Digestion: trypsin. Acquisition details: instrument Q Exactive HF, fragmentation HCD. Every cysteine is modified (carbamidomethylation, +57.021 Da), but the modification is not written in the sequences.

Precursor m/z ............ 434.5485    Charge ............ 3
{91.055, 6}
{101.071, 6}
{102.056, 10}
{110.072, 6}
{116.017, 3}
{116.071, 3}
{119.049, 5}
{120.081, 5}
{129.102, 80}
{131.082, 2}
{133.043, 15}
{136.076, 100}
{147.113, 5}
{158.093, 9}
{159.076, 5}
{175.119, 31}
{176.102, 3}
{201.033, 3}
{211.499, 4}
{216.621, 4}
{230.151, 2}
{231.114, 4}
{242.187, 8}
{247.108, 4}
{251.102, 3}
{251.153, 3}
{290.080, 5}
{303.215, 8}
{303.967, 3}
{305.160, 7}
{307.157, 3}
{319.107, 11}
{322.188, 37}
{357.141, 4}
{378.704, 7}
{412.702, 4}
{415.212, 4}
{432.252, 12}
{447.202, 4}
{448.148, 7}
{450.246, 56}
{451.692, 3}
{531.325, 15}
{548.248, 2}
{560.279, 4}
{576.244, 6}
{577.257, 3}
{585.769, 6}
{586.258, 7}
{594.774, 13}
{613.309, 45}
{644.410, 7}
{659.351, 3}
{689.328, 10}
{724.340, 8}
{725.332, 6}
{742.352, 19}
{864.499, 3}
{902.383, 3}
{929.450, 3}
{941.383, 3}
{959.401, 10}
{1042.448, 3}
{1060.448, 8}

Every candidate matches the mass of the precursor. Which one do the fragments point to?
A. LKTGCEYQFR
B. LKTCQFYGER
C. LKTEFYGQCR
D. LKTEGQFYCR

Choice A (LKTGCEYQFR).

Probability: 99%
Peak assignments:
136.08 imm(Y)
450.25 y3
613.31 y4
322.19 y2
175.12 y1
742.35 y5
133.04 imm(C(cam))
594.77 y9++
319.11 int(TGC)
959.40 y7
689.33 b6
102.06 imm(E)
158.09 y1-NH3
1060.45 y8
242.19 b2
724.34 y5-H2O
448.15 int(TGCE)
586.26 y9-NH3++
305.16 y2-NH3
585.77 y9-H2O++
101.07 imm(Q)
725.33 y5-NH3
120.08 imm(F)
159.08 int(TG)
290.08 int(CE)
447.20 int(KTGC)
560.28 b5
1042.45 y8-H2O
902.38 y6
307.16 y4++
941.38 y7-H2O
451.69 y6++
131.08 int(TG-CO)
230.15 int(KT)